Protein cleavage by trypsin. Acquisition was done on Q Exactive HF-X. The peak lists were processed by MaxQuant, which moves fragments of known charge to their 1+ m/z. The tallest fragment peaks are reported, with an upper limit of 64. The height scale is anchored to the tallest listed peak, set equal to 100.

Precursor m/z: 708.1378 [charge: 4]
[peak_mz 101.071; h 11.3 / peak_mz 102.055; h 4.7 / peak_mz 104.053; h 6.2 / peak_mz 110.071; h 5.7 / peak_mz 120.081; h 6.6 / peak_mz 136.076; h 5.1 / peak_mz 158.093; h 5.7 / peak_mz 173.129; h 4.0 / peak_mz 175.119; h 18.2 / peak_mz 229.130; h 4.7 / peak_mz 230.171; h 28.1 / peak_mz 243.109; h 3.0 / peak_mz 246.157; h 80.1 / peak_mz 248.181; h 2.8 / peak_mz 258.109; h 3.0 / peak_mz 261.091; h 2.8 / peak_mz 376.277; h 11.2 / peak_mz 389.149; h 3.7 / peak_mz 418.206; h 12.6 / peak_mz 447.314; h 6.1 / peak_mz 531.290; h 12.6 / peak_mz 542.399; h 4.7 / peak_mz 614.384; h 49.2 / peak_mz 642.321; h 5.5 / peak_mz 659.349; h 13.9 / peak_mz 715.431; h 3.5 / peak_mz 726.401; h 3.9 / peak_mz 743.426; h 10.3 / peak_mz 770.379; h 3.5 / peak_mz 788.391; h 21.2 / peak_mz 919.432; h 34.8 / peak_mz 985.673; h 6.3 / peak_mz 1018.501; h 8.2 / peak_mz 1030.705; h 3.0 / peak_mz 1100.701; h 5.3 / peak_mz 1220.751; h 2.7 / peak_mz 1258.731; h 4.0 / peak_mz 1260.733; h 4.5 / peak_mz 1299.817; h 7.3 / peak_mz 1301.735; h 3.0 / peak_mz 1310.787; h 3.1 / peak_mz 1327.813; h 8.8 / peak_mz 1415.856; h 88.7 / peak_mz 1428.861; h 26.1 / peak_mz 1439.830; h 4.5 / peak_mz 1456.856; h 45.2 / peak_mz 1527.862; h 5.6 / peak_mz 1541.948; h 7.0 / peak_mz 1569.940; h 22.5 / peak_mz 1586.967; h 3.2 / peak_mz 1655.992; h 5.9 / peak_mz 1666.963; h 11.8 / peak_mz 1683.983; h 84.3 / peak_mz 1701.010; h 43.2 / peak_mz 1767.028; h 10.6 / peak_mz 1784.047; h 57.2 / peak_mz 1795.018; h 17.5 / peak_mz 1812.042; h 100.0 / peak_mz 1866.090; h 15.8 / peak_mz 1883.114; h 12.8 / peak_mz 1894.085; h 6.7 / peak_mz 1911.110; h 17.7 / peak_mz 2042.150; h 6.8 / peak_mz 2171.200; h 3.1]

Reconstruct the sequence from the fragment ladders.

Precursor m/z = 708.1378, charge = 4+, neutral mass = 2828.522 Da.

Stepping through the y ions from the C-terminus, beginning from water plus a proton (19.018):
y1 175.119: +156.101 = R
y2 246.157: +71.038 = A
y4 418.206: +172.049 = possibly D + G (order not shown)
y5 531.290: +113.084 = L/I
y6 659.349: +128.059 = Q
y7 788.391: +129.042 = E
y8 919.432: +131.041 = M
y9 1018.501: +99.069 = V
Last y -> MH+ (whole peptide): 1811.03 = a gap that this step does not resolve

The b ladder begins at 1.007 (a proton) and is read from the N-terminus:
b ion 614.384: +613.377 = a gap that this step does not resolve
b ion 743.426: +129.042 = E
b ion 1327.813: +584.387 = a gap that this step does not resolve
b ion 1456.856: +129.043 = E
b ion 1569.940: +113.084 = L/I
b ion 1683.983: +114.043 = N
b ion 1812.042: +128.059 = Q
b ion 1911.110: +99.068 = V
b ion 2042.150: +131.040 = M
b ion 2171.200: +129.050 = E

Result: {613.377}E{584.387}ELNQVMEQL{172.049}AR, incomplete where a mass is shown. L is written for L/I.

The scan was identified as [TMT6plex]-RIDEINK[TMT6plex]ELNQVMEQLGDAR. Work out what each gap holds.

- [TMT6plex]-RID: calculated 613.375, observed 613.377
- INK[TMT6plex]: calculated 584.385, observed 584.387
- GD: calculated 172.048, observed 172.049
The peptide's calculated mass is 2828.522 Da.

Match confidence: 99%
Identified fragments:
m/z 101.07: imm(Q)
m/z 102.06: imm(E)
m/z 104.05: imm(M)
m/z 158.09: y1-17
m/z 175.12: y1
m/z 229.13: y2-17
m/z 230.17: cleaved tag
m/z 243.11: int. NQ
m/z 246.16: y2
m/z 258.11: int. EQ
m/z 261.09: int. ME
m/z 389.15: int. MEQ
m/z 418.21: y4
m/z 531.29: y5
m/z 614.38: b3
m/z 642.32: y6-17
m/z 659.35: y6
m/z 715.43: a4
m/z 726.40: b4-17
m/z 743.43: b4
m/z 770.38: y7-18
m/z 788.39: y7
m/z 919.43: y8
m/z 1018.50: y9
m/z 1299.82: a7
m/z 1310.79: b7-17
m/z 1327.81: b7
m/z 1428.86: a8
m/z 1439.83: b8-17
m/z 1456.86: b8
m/z 1541.95: a9
m/z 1569.94: b9
m/z 1655.99: a10
m/z 1666.96: b10-17
m/z 1683.98: b10
m/z 1784.05: a11
m/z 1795.02: b11-17
m/z 1812.04: b11
m/z 1883.11: a12
m/z 1894.09: b12-17
m/z 1911.11: b12
m/z 2042.15: b13
m/z 2171.20: b14